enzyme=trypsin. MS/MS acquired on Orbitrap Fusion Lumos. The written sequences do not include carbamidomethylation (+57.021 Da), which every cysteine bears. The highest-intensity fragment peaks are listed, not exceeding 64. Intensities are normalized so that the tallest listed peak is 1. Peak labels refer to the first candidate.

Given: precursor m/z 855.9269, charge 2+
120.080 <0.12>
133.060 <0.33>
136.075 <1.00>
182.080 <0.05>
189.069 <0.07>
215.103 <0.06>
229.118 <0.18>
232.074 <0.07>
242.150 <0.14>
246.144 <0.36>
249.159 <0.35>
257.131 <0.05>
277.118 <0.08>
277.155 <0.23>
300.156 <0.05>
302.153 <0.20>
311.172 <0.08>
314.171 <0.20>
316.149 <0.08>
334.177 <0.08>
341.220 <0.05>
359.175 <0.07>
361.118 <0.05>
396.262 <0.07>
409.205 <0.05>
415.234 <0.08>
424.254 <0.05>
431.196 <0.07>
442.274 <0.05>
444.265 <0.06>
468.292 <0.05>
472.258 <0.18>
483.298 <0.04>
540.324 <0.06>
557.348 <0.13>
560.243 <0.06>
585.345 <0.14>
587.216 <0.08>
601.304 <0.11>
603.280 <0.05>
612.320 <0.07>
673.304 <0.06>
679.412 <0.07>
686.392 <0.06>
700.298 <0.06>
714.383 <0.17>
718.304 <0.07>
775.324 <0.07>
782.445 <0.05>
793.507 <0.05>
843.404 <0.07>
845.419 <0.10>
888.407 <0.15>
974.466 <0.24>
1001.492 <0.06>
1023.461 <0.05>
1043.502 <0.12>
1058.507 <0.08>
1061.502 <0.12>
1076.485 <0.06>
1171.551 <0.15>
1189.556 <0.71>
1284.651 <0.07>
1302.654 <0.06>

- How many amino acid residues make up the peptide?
  16 residues long.

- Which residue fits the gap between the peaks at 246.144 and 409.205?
  A gap of 163.061 fits tyrosine (Y), residue mass 163.063.

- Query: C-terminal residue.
  N = asparagine.

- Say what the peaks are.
  133.060,y1 +N
246.144,y2 +L
409.205,y3 +Y
189.069,b2 +MG
302.153,b3 +I
415.234,b4 +L
472.258,b5 +G
585.345,b6 +I
714.383,b7 +E
845.419,b8 +M
974.466,b9 +E
1061.502,b10 +S
1189.556,b12 +AG
1302.654,b13 +L
229.118,y2-NH3
1043.502,b10-H2O
1171.551,b12-H2O
444.265,a5
557.348,a6
686.392,a7
242.150,internal-AGL
249.159,internal-LY-CO
277.155,internal-LY
300.156,internal-GIE
334.177,internal-GLY
341.220,internal-GILG
431.196,internal-GIEM
136.075,immonium Y

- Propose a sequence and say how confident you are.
  MGILGIEMESAGLYLN
Probability: 0.99

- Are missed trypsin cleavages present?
  Count: 0.

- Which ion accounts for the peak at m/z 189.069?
  m/z 189.069 is due to b2, that is, the first 2 residues (MG), charge 1+.

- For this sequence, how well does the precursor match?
  A theoretical m/z of 855.9257 puts the error at +1.4 ppm.

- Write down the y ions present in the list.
  y1, y2 and y3.